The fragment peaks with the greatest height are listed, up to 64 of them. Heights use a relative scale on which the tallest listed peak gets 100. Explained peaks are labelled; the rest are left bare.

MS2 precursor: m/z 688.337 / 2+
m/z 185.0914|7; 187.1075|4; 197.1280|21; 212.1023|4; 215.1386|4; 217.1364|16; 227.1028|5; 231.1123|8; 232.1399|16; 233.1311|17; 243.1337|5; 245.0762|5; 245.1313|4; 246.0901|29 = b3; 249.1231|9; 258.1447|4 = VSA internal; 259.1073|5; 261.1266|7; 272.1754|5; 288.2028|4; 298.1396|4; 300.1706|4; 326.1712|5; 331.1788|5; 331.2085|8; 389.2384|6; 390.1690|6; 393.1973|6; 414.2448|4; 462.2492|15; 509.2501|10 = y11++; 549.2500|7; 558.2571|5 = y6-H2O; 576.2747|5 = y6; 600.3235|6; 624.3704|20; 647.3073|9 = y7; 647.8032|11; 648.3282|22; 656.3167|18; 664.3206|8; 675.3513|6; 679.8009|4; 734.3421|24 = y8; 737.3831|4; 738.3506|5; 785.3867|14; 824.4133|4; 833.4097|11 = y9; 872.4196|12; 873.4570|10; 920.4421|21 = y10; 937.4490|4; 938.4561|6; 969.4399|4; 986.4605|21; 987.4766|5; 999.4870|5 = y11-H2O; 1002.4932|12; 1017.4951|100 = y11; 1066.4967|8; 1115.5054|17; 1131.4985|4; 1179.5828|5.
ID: GGMLPSVSASAGGER (prob. 99%)
Monoisotopic mass: 1374.6562 Da | Share of listed intensity explained: 33% | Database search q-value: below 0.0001 | Taxon: Chlorobaculum tepidum | Neutral mass: 1374.659 Da | Order taken from the database: G1-M3, S10-R15
Probable second peptide in the scan: M[Oxidation]LENSHWMVGR (2+, m/z 688.32): y2 232.1399, b2 261.1266, y3 331.2085, b3 390.1690, y4 462.2492, y5 648.3282, y6 785.3867, y7 872.4196, y8 986.4605, y9 1115.5054

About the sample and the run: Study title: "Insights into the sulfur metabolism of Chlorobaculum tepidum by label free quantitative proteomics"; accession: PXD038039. organism=Chlorobaculum tepidum TLS. Conditions of this sample: material: whole cell lysate; time: 20 hours post incubation. The proteins underwent trypsin digestion. Fragmentation was carried out by HCD.